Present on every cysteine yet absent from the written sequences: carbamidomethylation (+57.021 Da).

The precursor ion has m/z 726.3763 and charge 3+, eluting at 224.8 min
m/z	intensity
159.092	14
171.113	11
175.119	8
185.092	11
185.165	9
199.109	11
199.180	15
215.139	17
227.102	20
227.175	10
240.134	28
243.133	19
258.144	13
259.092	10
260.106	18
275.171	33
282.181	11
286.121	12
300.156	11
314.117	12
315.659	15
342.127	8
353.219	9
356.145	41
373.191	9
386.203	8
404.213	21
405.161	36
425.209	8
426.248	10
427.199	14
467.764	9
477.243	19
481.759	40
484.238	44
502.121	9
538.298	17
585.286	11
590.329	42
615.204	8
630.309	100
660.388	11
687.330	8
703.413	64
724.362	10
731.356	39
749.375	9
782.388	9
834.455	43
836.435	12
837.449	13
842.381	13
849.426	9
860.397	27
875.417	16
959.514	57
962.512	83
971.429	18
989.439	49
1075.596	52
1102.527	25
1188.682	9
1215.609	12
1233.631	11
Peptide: PLHELIMQLLEETPEEKQ
Reliability: 0.99
Molecular formula: C96H157N23O32S
Calculated mass: 2176.1086 Da
Precursor mass error: -0.7 ppm
Matched intensity: 71%
Bonds covered: 12 of 17
Organism: Homo sapiens
Measured neutral mass: 2176.107 Da
What each peak is: y2 (275.171); y3 (404.213); y5 (630.309); y5^2 (315.659); y6 (731.356); y7 (860.397); y8 (989.439); y9 (1102.527); y10 (1215.609); b4 (477.243); b5 (590.329); b6 (703.413); b7 (834.455); b8 (962.512); b8^2 (481.759); b9 (1075.596); b9^2 (538.298); b10 (1188.682); y2-NH3 (258.144); y3-H2O (386.203); y7-H2O (842.381); y8-H2O (971.429); int(TP-CO) (171.113); int(TP) (199.109); int(LI-CO) (199.180); int(EL-CO) (215.139); int(PE) (227.102); int(LI) (227.175); int(EL) (243.133); int(EE) (259.092); int(MQ) (260.106); int(PEE) (356.145); int(IMQ) (373.191); int(PEEK) (484.238)

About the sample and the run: Source species: Homo sapiens. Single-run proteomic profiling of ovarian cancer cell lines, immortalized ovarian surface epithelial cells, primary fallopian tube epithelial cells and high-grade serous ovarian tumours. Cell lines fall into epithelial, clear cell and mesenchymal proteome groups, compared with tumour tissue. Experimental condition: material: high-grade serous ovarian tumour tissue; clinical group: high-grade serous ovarian cancer. Frag. method: HCD.